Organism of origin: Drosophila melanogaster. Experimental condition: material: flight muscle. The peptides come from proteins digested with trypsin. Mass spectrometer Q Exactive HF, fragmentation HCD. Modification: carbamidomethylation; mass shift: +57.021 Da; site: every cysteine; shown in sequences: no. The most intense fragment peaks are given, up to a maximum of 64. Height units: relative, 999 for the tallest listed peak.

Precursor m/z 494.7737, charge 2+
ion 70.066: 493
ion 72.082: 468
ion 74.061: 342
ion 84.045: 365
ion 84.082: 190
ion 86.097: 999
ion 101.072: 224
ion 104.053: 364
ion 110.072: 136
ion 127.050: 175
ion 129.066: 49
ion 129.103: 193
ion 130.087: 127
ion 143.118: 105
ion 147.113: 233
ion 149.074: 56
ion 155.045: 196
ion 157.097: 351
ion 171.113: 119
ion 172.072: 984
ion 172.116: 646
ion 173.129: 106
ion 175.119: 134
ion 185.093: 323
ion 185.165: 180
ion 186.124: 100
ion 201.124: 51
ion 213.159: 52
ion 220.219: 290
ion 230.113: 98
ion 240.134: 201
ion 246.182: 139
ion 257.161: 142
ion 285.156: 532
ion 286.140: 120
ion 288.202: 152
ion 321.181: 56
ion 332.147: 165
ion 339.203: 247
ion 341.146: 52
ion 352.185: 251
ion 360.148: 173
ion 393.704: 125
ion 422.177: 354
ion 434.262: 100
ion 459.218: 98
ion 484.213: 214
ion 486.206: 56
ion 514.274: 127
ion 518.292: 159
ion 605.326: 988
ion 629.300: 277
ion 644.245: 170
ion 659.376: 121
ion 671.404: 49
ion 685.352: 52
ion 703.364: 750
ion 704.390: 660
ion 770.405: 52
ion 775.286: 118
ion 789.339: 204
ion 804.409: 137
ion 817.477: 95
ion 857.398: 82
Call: GNLVSSGQVK
Match probability: 99%
PTMs: none | Chemical formula: C41H73N13O15 | Monoisotopic mass: 987.5349 Da | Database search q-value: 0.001 | Protein: Isoleucine--tRNA ligase, cytoplasmic (IleRS, Q8MSW0) | Position in protein: 394-403 | Taxon: Drosophila melanogaster | Observed mass: 987.533 Da | Stretches of unproven order: G1-N2, S6-Q8
Assignments: imm L/I = 86.097, y(6) = 605.326, b(2) = 172.072, y(7) = 704.390, b(3) = 285.156, imm V = 72.082, imm Q-NH3 = 84.045, y(1) = 147.113, imm Q = 101.072, b(2)-NH3 = 155.045, y(1)-H2O = 129.103, imm K-NH3 = 84.082, y(5) = 518.292, a(3) = 257.161, y(2) = 246.182, y(1)-NH3 = 130.087, y(8) = 817.477
Probably mixed in: SPTPGDLSSK, charge 2, m/z 494.75; its peaks: b(2) = 185.093, b(3) = 286.140, y(4) = 434.262, y(7) = 703.364, y(8) = 804.409